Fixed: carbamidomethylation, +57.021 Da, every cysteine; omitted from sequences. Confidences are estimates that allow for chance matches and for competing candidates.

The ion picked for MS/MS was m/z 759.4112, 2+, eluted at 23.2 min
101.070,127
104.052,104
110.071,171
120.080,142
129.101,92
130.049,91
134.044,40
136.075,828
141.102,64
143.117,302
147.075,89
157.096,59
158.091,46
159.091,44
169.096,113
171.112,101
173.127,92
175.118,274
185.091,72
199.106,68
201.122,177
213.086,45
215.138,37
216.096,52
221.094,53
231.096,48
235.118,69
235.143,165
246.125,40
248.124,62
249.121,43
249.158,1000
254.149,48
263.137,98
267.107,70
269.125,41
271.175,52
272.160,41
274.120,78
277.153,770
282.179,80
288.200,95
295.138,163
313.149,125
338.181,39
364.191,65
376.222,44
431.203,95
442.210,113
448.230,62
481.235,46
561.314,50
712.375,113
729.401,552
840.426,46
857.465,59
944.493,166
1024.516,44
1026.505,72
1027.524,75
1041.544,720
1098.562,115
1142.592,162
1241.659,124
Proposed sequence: IYVTPSQPALCLR
Est. probability: 99%
Mass error: +0.4 ppm; Explained intensity: 78%; Backbone bonds with an ion: 10 of 12; Stretches of unproven order: I1-Y2, P8-A9
Assigned peaks:
  101.070 imm Q
  136.075 imm Y
  141.102 int. PA-CO
  157.096 int. PS-CO
  158.091 y1-NH3
  169.096 int. PA
  171.112 int. TP-CO
  173.127 int. VT-CO
  175.118 y1
  185.091 int. PS
  199.106 int. TP
  201.122 int. VT
  216.096 int. SQ
  235.143 int. YV-CO
  246.125 int. LC-CO
  249.158 a2
  263.137 int. YV
  271.175 y2-NH3
  274.120 int. LC
  277.153 b2
  282.179 int. PAL
  288.200 y2
  295.138 int. PSQ-H2O
  313.149 int. PSQ
  376.222 b3
  431.203 y3-NH3
  442.210 int. PALC
  448.230 y3
  481.235 int. PSQPA
  561.314 y4
  712.375 y6-NH3
  729.401 y6
  840.426 y7-NH3
  857.465 y7
  944.493 y8
  1024.516 y9-NH3
  1041.544 y9
  1142.592 y10
  1241.659 y11

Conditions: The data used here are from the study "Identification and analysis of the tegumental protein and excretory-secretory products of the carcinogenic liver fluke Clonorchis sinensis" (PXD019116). Species listed for the study: Rattus norvegicus and Clonorchis sinensis. The sample: time: adult stage. The proteins underwent trypsin digestion. The experiment used LTQ Orbitrap Elite as its mass spectrometer.